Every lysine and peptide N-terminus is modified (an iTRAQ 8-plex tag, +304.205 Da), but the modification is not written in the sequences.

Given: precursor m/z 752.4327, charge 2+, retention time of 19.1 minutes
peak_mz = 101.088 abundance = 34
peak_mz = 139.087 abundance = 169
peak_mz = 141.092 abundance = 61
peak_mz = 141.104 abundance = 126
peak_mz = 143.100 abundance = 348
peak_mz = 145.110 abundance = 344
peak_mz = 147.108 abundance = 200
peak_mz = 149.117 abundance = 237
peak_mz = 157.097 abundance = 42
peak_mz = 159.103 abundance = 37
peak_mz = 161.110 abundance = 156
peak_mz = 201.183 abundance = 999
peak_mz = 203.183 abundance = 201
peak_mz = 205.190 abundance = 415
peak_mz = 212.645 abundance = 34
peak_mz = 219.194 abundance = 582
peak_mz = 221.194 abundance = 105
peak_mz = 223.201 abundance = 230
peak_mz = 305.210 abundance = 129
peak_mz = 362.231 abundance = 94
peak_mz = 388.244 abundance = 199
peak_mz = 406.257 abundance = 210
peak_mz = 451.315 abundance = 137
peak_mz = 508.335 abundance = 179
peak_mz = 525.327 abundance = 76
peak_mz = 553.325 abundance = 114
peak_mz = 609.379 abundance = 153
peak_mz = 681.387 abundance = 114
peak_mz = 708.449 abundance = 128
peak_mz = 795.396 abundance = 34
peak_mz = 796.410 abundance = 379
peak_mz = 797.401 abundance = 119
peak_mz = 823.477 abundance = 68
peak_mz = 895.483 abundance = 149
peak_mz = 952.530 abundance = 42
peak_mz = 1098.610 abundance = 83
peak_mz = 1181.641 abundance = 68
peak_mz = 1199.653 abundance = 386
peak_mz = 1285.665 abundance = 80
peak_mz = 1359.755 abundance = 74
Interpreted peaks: y(1) +K at 451.315; y(2) +G at 508.335; y(3) +T at 609.379; y(4) +V at 708.449; y(5) +D at 823.477; y(7) +FQ at 1098.610; b(1) +T at 406.257; b(2) +F at 553.325; b(3) +Q at 681.387; b(4) +D at 796.410; b(5) +V at 895.483; a(2) at 525.327; cleaved tag at 305.210
Assignment: TFQDVTGK - 0.99
Modified residues: only the fixed ones; Elemental formula: C53[13C]14H110N16[15N]2O20; Monoisotopic mass: 1502.8554 Da; Precursor error: -3.0 ppm; Explained intensity: 26%; Backbone bonds with an ion: 7 of 7; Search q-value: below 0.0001; Source protein: Carnosine dipeptidase 1 (A0A3Q1G7V7); Position in protein: 439-446; Protein's organism: Acanthochromis polyacanthus; Neutral mass: 1502.851 Da

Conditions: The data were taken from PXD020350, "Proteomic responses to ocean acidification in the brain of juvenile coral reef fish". The sample was obtained from Acanthochromis polyacanthus. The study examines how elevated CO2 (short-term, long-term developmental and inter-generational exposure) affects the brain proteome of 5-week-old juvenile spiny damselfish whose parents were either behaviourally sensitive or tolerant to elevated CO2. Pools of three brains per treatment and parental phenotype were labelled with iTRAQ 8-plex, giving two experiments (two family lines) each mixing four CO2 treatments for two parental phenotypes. Experimental condition: material: whole brain; time: juvenile, 5 weeks old; extract: protein, tryptic peptides, SCX fractionated; mixed channels: control and elevated CO2 (short-term, long-term, inter-generational) for sensitive and tolerant parental phenotypes. The digesting enzyme was trypsin. Measurements were performed with Q Exactive HF as the instrument.